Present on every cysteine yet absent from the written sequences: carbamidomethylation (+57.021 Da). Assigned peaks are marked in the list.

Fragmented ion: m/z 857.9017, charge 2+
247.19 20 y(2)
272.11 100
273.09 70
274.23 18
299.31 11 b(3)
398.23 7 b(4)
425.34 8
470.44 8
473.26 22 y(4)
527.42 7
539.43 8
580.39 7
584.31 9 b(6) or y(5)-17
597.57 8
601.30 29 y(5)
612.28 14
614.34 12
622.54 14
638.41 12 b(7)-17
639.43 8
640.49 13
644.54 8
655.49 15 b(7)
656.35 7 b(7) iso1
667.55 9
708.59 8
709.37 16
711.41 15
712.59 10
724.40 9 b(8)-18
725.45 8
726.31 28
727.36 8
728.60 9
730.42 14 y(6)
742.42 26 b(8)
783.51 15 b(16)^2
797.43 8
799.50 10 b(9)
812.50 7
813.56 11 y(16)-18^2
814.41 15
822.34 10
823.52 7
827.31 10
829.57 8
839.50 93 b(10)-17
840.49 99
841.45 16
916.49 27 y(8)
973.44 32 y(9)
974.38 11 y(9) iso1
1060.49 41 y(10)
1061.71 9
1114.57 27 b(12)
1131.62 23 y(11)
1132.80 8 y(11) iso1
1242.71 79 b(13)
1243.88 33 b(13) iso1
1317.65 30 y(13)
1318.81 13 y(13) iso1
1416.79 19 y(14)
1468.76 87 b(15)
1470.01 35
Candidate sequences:
1) AQVVGEASGGEEKPEPM - confident, 99%
Chemical formula: C71H115N19O28S
Calculated monoisotopic mass: 1713.7880 Da
Error: +0.5 ppm
Bonds covered: 11 of 16
Source protein: Lipoprotein (MXAN_5792, Q1D094)
Protein positions: 65-81
Protein's organism: Myxococcus xanthus

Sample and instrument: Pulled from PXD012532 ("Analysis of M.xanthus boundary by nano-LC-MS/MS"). Species of origin: Myxococcus xanthus DK 1622. The sample: strain: DK1622; material: colony cells from interaction zone; medium: CTT agar (1.5%); pairing: wild type with wild type (non-boundary); genotype: wild type. Proteolysis was carried out with trypsin. How were the spectra acquired? On LTQ Orbitrap Velos, using CID. Fragment tolerance: 0.5 m/z.